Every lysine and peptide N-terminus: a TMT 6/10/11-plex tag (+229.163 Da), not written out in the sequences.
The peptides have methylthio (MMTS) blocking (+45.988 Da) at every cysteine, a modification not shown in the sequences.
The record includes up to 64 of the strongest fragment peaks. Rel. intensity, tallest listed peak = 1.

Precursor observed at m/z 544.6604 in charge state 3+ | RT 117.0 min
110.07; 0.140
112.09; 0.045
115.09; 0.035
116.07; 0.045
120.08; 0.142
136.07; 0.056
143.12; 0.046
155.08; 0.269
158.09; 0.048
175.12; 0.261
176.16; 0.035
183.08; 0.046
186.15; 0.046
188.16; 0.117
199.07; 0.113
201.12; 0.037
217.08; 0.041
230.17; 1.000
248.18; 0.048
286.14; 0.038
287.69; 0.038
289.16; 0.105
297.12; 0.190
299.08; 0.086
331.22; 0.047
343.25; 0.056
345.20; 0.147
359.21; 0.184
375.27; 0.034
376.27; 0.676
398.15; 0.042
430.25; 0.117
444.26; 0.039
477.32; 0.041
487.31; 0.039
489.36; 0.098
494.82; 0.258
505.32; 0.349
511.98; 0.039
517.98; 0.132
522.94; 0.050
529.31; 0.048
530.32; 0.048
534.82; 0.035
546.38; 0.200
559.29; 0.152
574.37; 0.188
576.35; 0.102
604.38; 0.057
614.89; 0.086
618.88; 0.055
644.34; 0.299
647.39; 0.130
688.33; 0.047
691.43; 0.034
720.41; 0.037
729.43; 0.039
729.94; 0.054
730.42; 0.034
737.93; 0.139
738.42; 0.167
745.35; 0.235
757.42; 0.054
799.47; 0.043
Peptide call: EAVDILKTER, probability 98%
Formula: C66[13C]8H128N16[15N]2O22
Precursor mass error: -4.0 ppm
Cleavages seen: 6 of 9
Order not fixed by the main ion series: L6-E9
What each peak is: y1 at 175.12 | y6^2 at 494.82 | b1 at 359.21 | b2 at 430.25 | b3 at 529.31 | b4 at 644.34 | b5 at 757.42 | b9^2 at 729.43 | y1-17 at 158.09 | a1 at 331.22 | imm. R-17 at 112.09 | tag ion at 230.17 | b9^2+i at 729.94

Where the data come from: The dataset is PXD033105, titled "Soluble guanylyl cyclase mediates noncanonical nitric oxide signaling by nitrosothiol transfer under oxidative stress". Organisms in this study: Mus musculus and Rattus norvegicus. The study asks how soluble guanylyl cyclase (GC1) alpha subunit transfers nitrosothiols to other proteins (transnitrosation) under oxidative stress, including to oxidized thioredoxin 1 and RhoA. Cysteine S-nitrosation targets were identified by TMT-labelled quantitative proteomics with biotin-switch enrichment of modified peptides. Peptides were produced with trypsin as the protease. Tandem mass spectra were obtained on Q Exactive HF.